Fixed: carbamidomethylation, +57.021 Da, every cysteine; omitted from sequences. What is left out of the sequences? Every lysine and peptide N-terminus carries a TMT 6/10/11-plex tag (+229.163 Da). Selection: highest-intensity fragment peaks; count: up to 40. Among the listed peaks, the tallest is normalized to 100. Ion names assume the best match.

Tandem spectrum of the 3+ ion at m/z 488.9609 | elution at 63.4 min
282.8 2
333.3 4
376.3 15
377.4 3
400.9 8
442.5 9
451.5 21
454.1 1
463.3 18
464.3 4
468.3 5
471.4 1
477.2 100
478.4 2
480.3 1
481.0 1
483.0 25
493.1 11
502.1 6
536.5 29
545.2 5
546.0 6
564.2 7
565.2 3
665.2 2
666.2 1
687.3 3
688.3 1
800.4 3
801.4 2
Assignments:
- 376.3: y_1+ +K
- 463.3: y_2+ +S
- 564.2: y_3+ +T
- 665.2: y_4+ +T
- 333.3: y_4++
- 687.3: b_5+
- 800.4: b_6+ +I
- 400.9: b_6++
- 451.5: b_7++ +T
- 545.2: b_9++ +TS
- 442.5: b_7-H2O++
- 536.5: b_9-H2O++
- 483.0: precursor-H2O+++
- 377.4: y_1+ 13C
- 464.3: y_2+ 13C
- 565.2: y_3+ 13C
- 666.2: y_4+ 13C
- 688.3: b_5+ 13C
- 801.4: b_6+ 13C
Assignment: ATAVDITTSK (confidence 0.99)
Elemental formula: C58[13C]8H115N13[15N]2O21
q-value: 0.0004
Taxon: Mus musculus
Measured neutral mass: 1463.861 Da
Stretches of unproven order: A1-D5

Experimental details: Taxonomy: Mus musculus. The peptides come from proteins digested with trypsin. Acquired with CID fragmentation. MS2 resolution: low (0.5 m/z tolerance).